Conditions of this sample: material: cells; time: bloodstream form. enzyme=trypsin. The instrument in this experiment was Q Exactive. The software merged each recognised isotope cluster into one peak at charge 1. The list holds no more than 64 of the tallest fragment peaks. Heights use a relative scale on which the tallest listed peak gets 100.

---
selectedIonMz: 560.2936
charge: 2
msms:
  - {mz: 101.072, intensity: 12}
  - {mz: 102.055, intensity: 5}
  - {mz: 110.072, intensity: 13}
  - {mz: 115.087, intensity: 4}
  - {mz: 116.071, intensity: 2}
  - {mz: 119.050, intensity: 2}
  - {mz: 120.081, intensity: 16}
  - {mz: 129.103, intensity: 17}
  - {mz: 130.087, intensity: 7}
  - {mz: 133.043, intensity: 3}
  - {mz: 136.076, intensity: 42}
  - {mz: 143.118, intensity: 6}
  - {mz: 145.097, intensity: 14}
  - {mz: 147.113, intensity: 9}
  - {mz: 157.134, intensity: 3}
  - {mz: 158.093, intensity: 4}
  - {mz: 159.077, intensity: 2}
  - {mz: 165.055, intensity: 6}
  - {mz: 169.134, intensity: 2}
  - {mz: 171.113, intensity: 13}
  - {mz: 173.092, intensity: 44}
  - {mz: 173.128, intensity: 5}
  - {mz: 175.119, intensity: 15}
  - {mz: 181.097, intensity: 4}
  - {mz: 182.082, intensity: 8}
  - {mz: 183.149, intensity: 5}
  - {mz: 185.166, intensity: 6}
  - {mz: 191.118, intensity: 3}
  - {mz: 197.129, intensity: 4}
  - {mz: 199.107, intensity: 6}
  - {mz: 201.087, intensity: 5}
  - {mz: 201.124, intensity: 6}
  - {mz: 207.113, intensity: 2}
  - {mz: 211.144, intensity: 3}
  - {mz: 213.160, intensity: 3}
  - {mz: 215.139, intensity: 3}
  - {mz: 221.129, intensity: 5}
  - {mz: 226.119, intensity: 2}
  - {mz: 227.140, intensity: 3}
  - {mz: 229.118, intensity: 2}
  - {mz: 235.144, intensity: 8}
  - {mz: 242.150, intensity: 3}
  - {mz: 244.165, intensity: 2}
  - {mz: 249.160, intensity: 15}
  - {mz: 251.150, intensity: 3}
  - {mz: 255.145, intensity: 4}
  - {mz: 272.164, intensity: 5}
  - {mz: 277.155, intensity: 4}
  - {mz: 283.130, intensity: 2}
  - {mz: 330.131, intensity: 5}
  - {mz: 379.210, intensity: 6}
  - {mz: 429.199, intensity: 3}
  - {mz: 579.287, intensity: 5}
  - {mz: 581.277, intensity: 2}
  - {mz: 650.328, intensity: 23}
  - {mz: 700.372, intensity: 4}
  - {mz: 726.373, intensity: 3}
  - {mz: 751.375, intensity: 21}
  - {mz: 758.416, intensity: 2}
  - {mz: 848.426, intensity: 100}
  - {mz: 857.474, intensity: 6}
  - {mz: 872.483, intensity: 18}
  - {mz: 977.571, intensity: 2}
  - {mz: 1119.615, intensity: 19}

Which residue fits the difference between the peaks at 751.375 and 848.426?
Delta = 97.051; match: proline (P) (residue mass 97.053).

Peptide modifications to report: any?
Negative.

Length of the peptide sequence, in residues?
Residues: 11.

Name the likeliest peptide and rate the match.
TAVPTAAEFGR - 0.99

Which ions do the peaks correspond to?
y8 = 848.426, b2 = 173.092, y6 = 650.328, y7 = 751.375, immonium F = 120.081, y1 = 175.119, a2 = 145.097, int(AV) = 171.113, int(PT) = 199.107, int(AV-CO) = 143.118, y3 = 379.210, immonium E = 102.055, b3 = 272.164, y5 = 579.287, int(AE) = 201.087, int(VP) = 197.129, y1-NH3 = 158.093, int(PT-H2O) = 181.097, a3 = 244.165, int(VP-CO) = 169.134

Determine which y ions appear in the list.
y1, y3, y5, y6, y7 and y8.